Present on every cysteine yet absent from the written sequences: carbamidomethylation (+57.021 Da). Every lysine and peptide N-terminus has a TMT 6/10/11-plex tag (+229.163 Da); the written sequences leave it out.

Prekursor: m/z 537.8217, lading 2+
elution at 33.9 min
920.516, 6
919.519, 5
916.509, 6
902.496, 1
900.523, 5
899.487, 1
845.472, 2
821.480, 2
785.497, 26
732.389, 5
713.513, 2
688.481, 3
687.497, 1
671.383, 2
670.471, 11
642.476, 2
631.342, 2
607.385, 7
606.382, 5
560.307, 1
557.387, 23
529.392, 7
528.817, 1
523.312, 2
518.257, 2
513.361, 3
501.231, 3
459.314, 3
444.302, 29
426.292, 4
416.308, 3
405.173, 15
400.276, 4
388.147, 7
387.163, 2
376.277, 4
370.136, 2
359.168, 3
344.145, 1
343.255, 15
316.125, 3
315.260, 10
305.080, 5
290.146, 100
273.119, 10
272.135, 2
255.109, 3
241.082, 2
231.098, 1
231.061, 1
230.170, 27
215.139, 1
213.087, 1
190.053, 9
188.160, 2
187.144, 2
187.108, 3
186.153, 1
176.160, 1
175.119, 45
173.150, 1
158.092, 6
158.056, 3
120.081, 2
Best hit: TLIIDDR
Probability: 65%
Other candidates: LTIIDDR (30%)
These differ by one swap of neighbours.
Assignments, taking the likeliest candidate: 175.119 -> y1, 290.146 -> y2, 405.173 -> y3, 518.257 -> y4, 631.342 -> y5, 444.302 -> b2, 557.387 -> b3, 670.471 -> b4, 785.497 -> b5, 900.523 -> b6, 158.092 -> y1-17, 272.135 -> y2-18, 273.119 -> y2-17, 387.163 -> y3-18, 388.147 -> y3-17, 501.231 -> y4-17, 426.292 -> b2-18, 416.308 -> a2, 529.392 -> a3, 642.476 -> a4, 528.817 -> parent-18^2, 231.061 -> internal DD, 344.145 -> internal IDD, 230.170 -> whole tag

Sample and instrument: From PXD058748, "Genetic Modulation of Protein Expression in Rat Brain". This sample is of Rattus norvegicus origin. Conditions of this sample: material: whole brain. Enzyme used for proteolysis: trypsin. Measured on Orbitrap Fusion (HCD).